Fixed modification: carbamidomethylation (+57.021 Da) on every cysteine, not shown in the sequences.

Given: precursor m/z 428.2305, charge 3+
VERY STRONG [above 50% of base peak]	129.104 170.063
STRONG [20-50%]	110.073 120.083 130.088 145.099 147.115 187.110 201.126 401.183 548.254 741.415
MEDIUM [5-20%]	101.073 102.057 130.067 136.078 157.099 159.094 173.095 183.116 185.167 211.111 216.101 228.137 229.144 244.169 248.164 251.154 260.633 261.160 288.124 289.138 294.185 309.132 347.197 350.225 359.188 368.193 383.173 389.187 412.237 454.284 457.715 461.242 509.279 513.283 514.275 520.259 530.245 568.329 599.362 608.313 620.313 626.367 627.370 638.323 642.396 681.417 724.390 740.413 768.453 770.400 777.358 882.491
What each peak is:
110.07 imm. H
129.10 a2
130.09 y1-NH3
147.12 y1
157.10 b2
159.09 imm. W
261.16 y2
350.23 internal-VLH
389.19 y6²⁺
457.72 y7²⁺
777.36 y6
Match: GVVLHNTWDNK - 98%
Modifications: none; Calculated mass: 1281.6466 Da; Precursor error: +18.0 ppm; Explained intensity: 25%; Cleavages seen: 5 of 10; Protein match: N-acetylmuramoyl-L-alanine amidase (CNY62_01425, A0A1D2L711); Position in protein: 22-32; Organism: Brochothrix thermosphacta; Precursor neutral mass: 1281.670 Da

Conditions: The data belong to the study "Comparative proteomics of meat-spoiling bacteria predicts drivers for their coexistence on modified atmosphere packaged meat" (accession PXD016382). Recorded for this sample: material: bacterial cells; medium: meat simulation medium; time: exponential growth phase. Peptides were produced with trypsin as the protease. Setup: Q Exactive HF-X, HCD.